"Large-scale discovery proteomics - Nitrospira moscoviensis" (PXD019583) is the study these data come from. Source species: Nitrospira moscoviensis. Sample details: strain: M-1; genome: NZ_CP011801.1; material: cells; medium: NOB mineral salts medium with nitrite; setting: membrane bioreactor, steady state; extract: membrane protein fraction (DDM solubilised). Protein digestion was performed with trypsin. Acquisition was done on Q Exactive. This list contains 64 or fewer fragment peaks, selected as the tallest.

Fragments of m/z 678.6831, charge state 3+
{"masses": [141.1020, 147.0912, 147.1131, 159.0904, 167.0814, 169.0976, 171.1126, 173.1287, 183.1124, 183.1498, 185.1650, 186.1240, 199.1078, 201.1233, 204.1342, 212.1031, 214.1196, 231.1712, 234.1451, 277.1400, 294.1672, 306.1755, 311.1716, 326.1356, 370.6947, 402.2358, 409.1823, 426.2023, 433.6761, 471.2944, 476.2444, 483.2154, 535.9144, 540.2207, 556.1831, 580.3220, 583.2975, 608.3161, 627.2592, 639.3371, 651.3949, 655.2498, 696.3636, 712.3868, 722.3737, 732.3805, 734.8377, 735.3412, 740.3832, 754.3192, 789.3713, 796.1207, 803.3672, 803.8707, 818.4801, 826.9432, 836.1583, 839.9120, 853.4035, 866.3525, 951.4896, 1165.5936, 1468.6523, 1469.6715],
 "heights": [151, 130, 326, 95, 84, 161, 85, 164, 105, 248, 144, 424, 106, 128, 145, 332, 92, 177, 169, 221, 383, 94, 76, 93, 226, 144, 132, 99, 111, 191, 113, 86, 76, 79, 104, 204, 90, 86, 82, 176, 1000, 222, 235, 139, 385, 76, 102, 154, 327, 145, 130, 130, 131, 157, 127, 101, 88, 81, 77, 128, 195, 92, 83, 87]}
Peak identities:
231.1712,y2
277.1400,b2-NH3
294.1672,b2
311.1716,b5-H2O++
370.6947,b6++
409.1823,internal GDHV
426.2023,internal PNVD
476.2444,b8++
583.2975,b10++
639.3371,b5
712.3868,a6
722.3737,b6-H2O
734.8377,b13++
735.3412,b13++ iso1
740.3832,b6
803.3672,b14++
803.8707,b14++ iso1
951.4896,b8
1165.5936,b10
1468.6523,b13
First choice: HRPTFTPNVDMGDHVVIV
Posterior probability: 90%
PTMs: none
Calculated mass: 2033.0153 Da
Share of listed intensity explained: 33%
Observed mass: 2033.027 Da
Stretches of unproven order: H1-R2, P3-F5, P7-N8, V9-D10, M11-D13, I17-V18